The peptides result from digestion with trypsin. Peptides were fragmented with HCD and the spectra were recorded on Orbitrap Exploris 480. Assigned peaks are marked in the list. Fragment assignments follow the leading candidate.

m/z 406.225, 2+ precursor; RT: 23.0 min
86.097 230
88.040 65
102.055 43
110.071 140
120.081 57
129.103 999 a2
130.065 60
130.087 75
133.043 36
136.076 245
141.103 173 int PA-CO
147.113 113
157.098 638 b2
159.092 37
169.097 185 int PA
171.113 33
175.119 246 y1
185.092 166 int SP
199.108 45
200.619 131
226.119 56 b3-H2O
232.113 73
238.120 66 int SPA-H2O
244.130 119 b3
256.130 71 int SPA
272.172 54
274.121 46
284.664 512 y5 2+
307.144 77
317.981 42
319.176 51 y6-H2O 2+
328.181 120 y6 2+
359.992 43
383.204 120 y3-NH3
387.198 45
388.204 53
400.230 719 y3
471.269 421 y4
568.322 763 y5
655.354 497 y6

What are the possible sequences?
GVSPAPQR
Chance of being right: 99%